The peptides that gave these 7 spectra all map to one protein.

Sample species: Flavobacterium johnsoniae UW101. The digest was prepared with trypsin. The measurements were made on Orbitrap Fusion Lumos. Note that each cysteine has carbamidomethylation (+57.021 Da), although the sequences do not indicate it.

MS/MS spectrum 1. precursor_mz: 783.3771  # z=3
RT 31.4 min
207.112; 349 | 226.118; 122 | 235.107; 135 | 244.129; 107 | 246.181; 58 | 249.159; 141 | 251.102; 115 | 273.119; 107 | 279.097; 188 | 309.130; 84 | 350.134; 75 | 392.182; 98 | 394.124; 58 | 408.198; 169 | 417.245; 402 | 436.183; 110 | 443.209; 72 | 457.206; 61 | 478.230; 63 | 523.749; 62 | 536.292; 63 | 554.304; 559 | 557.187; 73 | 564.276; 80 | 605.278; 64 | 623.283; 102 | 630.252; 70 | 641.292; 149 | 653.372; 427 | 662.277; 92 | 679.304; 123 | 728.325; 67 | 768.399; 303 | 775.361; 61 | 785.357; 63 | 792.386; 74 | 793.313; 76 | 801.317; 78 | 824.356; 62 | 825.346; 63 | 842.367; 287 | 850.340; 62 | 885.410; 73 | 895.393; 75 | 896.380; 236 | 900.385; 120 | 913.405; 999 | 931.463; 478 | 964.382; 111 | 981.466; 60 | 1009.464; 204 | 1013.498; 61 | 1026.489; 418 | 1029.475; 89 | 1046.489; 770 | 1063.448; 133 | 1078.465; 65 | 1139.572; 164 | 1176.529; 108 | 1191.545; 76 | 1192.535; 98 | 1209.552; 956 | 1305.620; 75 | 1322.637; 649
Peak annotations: 246.181 is y2 +VK, 417.245 is y4 +GN, 554.304 is y5 +H, 653.372 is y6 +V, 768.399 is y7 +D, 931.463 is y8 +Y, 1046.489 is y9 +D, 523.749 is y9²⁺, 1209.552 is y10 +Y, 605.278 is y10²⁺, 1322.637 is y11 +L, 235.107 is b2 +AY, 350.134 is b3 +D, 478.230 is b4 +K, 641.292 is b5 +Y, 728.325 is b6 +S, 842.367 is b7 +N, 913.405 is b8 +A, 457.206 is b8²⁺, 1026.489 is b9 +I, 1139.572 is b10 +L, 1191.545 is y10-H2O, 1192.535 is y10-NH3, 1305.620 is y11-NH3, 623.283 is b5-H2O, 824.356 is b7-H2O, 825.346 is b7-NH3, 895.393 is b8-H2O, 896.380 is b8-NH3, 1009.464 is b9-NH3, 207.112 is a2, 885.410 is a8, 244.129 is int DK, 251.102 is int YS, 273.119 is int SNA, 279.097 is int YD, 309.130 is int HGN, 392.182 is int LYD, 394.124 is int DYD, 408.198 is int VHGN, 436.183 is int YSNA, 557.187 is int YDYD
Rank 1: AYDKYSNAILYDYDVHGNVK 99%

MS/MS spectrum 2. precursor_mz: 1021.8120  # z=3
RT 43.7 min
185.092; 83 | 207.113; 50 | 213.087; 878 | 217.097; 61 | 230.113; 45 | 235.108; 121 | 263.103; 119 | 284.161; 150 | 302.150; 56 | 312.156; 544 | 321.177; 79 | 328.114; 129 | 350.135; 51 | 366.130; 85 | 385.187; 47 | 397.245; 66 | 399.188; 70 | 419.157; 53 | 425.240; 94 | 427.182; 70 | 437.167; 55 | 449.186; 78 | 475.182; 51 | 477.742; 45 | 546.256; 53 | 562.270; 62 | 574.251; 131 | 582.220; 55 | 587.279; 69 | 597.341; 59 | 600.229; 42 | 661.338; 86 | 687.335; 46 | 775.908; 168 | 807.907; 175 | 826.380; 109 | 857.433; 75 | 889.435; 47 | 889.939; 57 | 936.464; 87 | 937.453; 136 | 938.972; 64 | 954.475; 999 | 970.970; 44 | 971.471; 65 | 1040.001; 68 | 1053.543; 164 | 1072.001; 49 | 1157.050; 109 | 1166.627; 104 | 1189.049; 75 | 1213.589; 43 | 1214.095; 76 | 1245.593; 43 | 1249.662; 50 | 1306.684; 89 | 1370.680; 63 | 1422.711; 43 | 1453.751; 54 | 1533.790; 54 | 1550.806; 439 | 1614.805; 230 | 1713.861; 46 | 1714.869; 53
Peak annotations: 321.177 is y3 +SSK, 587.279 is y5 +HE, 954.475 is y8 +PNR, 477.742 is y8²⁺, 1053.543 is y9 +V, 1166.627 is y10 +L, 1370.680 is y12 +GM[Oxidation], 1614.805 is y14 +PF, 807.907 is y14²⁺, 889.435 is y15²⁺ +Y, 970.970 is y16²⁺ +Y, 1072.001 is y18²⁺ +SD, 1189.049 is y20²⁺ +SF, 1245.593 is y21²⁺ +L, 263.103 is b2 +FD, 475.182 is b4 +PD, 574.251 is b5 +V, 687.335 is b6 +L, 217.097 is y4-NH3²⁺, 936.464 is y8-H2O, 937.453 is y8-NH3, 1249.662 is y11-CH4SO, 1306.684 is y12-CH4SO, 1453.751 is y13-CH4SO, 1550.806 is y14-CH4SO, 775.908 is y14-CH4SO²⁺, 1713.861 is y15-CH4SO, 938.972 is y16-CH4SO²⁺, 1040.001 is y18-CH4SO²⁺, 1157.050 is y20-CH4SO²⁺, 1213.589 is y21-CH4SO²⁺, 235.108 is a2, 546.256 is a5, 302.150 is int PFG, 312.156 is int PDV, 328.114 is int DPD, 350.135 is int FSD, 366.130 is int SDY, 425.240 is int PDVL, 427.182 is int DPDV, 437.167 is int SFSD, 449.186 is int PFGM[Oxidation], 562.270 is int PFGM[Oxidation]L, 661.338 is int PFGM[Oxidation]LV, 889.939 is y15²⁺ 13C, 971.471 is y16²⁺ 13C, 1214.095 is y21-CH4SO²⁺ 13C, 1714.869 is y15-CH4SO 13C
Rank 1: FDPDVLSFSDYYPFGM[Oxidation]LVPNRHESSK 99%

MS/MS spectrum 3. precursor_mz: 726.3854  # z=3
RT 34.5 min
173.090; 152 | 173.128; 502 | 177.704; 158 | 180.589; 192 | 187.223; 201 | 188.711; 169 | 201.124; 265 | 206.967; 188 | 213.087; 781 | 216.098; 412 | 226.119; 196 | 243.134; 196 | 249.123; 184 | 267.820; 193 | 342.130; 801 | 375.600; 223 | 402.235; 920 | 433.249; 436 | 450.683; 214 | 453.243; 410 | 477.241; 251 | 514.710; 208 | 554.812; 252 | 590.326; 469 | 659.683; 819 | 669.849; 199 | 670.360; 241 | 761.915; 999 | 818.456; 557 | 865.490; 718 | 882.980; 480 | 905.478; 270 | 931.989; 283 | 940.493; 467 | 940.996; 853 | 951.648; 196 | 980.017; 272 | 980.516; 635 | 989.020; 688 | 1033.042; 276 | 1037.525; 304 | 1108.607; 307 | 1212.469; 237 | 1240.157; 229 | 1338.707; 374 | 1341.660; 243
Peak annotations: 477.241 is y4, 590.326 is y5 +L, 865.490 is y7 +FK, 433.249 is y7²⁺, 980.516 is y8 +D, 1108.607 is y9 +K, 554.812 is y9²⁺, 1338.707 is y11 +TE, 669.849 is y11²⁺, 761.915 is y13²⁺ +AL, 818.456 is y14²⁺ +I, 882.980 is y15²⁺ +E, 989.020 is y17²⁺ +PD, 659.683 is y17³⁺, 201.124 is b2 +LS, 940.493 is b9, 980.017 is y17-H2O²⁺, 173.128 is a2, 213.087 is int PD, 243.134 is int EI, 342.130 is int PDE
Rank 1: LSPDEIALTEKDFKLNSTR 99%

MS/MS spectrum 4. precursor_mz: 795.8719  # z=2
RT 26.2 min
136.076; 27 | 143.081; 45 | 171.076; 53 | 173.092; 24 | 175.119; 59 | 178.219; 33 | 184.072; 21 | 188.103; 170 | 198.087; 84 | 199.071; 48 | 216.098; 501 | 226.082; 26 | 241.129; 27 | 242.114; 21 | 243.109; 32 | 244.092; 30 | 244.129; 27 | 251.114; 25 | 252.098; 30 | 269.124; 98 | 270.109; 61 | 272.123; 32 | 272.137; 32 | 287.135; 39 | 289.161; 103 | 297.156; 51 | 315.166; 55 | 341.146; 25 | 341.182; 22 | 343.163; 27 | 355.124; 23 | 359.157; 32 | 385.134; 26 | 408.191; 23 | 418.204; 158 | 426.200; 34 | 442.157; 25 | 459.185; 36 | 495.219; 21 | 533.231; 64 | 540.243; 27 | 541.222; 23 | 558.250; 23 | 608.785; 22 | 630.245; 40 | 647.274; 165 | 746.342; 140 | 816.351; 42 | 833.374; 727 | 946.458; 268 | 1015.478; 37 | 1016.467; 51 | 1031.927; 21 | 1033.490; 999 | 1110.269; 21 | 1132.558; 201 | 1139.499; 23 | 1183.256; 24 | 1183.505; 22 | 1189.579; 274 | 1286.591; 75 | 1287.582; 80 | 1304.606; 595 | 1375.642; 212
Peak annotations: 175.119 is y1 +R, 289.161 is y2 +N, 418.204 is y3 +E, 533.231 is y4 +D, 647.274 is y5 +N, 746.342 is y6 +V, 833.374 is y7 +S, 946.458 is y8 +I, 1033.490 is y9 +S, 1132.558 is y10 +V, 1189.579 is y11 +G, 1304.606 is y12 +D, 1375.642 is y13 +A, 216.098 is b2 +NT, 287.135 is b3 +A, 459.185 is b5 +DG, 558.250 is b6 +V, 272.137 is y2-NH3, 630.245 is y5-NH3, 816.351 is y7-NH3, 1015.478 is y9-H2O, 1016.467 is y9-NH3, 1286.591 is y12-H2O, 1287.582 is y12-NH3, 198.087 is b2-H2O, 199.071 is b2-NH3, 269.124 is b3-H2O, 270.109 is b3-NH3, 385.134 is b4-NH3, 442.157 is b5-NH3, 540.243 is b6-H2O, 541.222 is b6-NH3, 188.103 is a2, 173.092 is int TA, 226.082 is int EN-H2O, 244.092 is int EN, 244.129 is int GVS, 272.123 is int DGV, 343.163 is int ADGV, 359.157 is int DGVS
Rank 1: NTADGVSISVNDENR 99%

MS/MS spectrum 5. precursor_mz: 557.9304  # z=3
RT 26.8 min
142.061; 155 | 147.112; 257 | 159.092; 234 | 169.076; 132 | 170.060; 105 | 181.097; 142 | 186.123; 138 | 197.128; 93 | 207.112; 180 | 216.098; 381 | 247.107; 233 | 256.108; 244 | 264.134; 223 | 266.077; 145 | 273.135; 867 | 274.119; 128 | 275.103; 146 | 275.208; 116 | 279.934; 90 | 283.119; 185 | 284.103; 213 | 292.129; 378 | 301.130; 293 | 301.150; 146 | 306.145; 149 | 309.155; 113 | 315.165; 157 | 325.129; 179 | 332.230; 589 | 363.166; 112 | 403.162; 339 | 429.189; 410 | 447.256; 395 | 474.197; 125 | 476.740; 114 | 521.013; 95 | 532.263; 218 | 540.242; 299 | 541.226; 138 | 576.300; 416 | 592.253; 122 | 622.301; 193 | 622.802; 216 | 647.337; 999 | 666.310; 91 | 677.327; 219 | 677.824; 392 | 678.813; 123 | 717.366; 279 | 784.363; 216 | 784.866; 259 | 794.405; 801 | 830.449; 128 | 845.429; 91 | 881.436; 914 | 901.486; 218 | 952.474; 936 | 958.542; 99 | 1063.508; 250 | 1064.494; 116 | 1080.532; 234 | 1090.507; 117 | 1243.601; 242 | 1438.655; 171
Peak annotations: 147.112 is y1 +K, 275.208 is y2 +K, 332.230 is y3 +G, 447.256 is y4 +D, 576.300 is y5 +E, 647.337 is y6 +A, 794.405 is y7 +F, 881.436 is y8 +S, 952.474 is y9 +A, 476.740 is y9²⁺, 1080.532 is y10 +Q, 1243.601 is y11 +Y, 622.301 is y11²⁺, 301.130 is b2 +NW, 429.189 is b3 +Q, 592.253 is b4 +Y, 315.165 is y6-H2O²⁺, 1063.508 is y10-NH3, 532.263 is y10-NH3²⁺, 677.327 is y12-H2O²⁺, 677.824 is y12-NH3²⁺, 283.119 is b2-H2O, 284.103 is b2-NH3, 273.135 is a2, 186.123 is int GK, 264.134 is int QY-CO, 292.129 is int QY, 301.150 is int DGK, 306.145 is int ASF, 363.166 is int YQA, 159.092 is imm(W), 622.802 is y11²⁺ 13C
Rank 1: NWQYQASFAEDGKK 99%

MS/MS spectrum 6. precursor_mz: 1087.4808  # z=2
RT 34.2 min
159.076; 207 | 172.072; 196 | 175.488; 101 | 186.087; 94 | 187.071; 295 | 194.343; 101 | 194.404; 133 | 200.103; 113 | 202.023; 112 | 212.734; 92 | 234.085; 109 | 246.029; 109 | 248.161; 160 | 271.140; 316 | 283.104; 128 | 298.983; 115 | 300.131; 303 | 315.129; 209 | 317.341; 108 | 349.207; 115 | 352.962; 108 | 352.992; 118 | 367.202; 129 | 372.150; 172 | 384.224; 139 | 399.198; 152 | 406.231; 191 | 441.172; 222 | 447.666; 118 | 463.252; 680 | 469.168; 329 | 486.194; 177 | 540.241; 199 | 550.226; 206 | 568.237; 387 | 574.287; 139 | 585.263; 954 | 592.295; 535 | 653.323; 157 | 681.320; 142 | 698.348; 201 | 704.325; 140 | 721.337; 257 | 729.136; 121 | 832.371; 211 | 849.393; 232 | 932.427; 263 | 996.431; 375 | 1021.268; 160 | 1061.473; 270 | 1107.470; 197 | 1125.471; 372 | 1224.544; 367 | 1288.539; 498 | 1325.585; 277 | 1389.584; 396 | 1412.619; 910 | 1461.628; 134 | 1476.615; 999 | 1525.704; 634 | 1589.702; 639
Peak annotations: 248.161 is y2 +TK, 349.207 is y3 +T, 406.231 is y4 +G, 463.252 is y5 +G, 592.295 is y6 +E, 721.337 is y7 +E, 849.393 is y8 +Q, 996.431 is y9 +M[Oxidation], 1125.471 is y10 +E, 1288.539 is y11 +Y, 1389.584 is y12 +T, 1476.615 is y13 +S, 1589.702 is y14 +L, 187.071 is b2 +DA, 315.129 is b3 +Q, 372.150 is b4 +G, 486.194 is b5 +N, 585.263 is b6 +V, 698.348 is b7 +L, 574.287 is y6-H2O, 832.371 is y8-NH3, 932.427 is y9-CH4SO, 1061.473 is y10-CH4SO, 1107.470 is y10-H2O, 1224.544 is y11-CH4SO, 1325.585 is y12-CH4SO, 1412.619 is y13-CH4SO, 1525.704 is y14-CH4SO, 469.168 is b5-NH3, 568.237 is b6-NH3, 681.320 is b7-NH3, 159.076 is a2, 172.072 is int GN, 186.087 is int QG, 200.103 is int AQ, 271.140 is int GNV, 300.131 is int QGN, 384.224 is int GNVL, 399.198 is int QGNV
Rank 1: DAQGNVLSTYEM[Oxidation]QEEGGTTK 99%

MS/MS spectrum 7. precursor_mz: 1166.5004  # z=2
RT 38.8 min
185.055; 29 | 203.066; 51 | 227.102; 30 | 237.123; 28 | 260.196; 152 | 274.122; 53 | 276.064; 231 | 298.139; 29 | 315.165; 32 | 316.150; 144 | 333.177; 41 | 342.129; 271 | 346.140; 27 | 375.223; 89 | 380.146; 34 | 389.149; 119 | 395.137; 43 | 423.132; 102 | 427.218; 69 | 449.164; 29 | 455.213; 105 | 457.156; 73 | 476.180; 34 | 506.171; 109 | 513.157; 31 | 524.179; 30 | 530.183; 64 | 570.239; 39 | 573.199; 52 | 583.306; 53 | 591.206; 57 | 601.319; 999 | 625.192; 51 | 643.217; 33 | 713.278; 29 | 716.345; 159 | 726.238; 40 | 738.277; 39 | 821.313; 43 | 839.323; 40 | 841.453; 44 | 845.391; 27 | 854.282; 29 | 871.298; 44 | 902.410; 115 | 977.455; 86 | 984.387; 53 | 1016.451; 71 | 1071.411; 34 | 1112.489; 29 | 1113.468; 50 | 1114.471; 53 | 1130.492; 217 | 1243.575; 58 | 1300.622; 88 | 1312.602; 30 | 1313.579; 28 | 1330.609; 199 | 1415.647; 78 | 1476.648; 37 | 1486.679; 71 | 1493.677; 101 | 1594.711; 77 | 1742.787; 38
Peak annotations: 260.196 is y2 +IK, 375.223 is y3 +D, 601.319 is y5 +PE, 716.345 is y6 +D, 845.391 is y7 +E, 902.410 is y8 +G, 1016.451 is y9 +N, 1130.492 is y10 +N, 1243.575 is y11 +I, 1330.609 is y12 +S, 1493.677 is y13 +Y, 1594.711 is y14 +T, 203.066 is b2 +SD, 316.150 is b3 +I, 476.180 is b4 +C, 591.206 is b5 +D, 738.277 is b6 +F, 839.323 is b7 +T, 583.306 is y5-H2O, 1112.489 is y10-H2O, 1113.468 is y10-NH3, 1312.602 is y12-H2O, 1313.579 is y12-NH3, 1476.648 is y13-NH3, 1114.471 is y19-NH3²⁺, 185.055 is b2-H2O, 298.139 is b3-H2O, 573.199 is b5-H2O, 821.313 is b7-H2O, 1071.411 is b9-H2O, 227.102 is int PE, 274.122 is int IC, 276.064 is int CD, 315.165 is int SIN, 342.129 is int EDP, 389.149 is int DIC, 423.132 is int CDF, 455.213 is int PEDI, 457.156 is int DPED, 524.179 is int CDFT
Rank 1: SDICDFTYSINNGEDPEDIK 99%

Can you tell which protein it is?
YD repeat protein (Fjoh_0606, A5FMC0).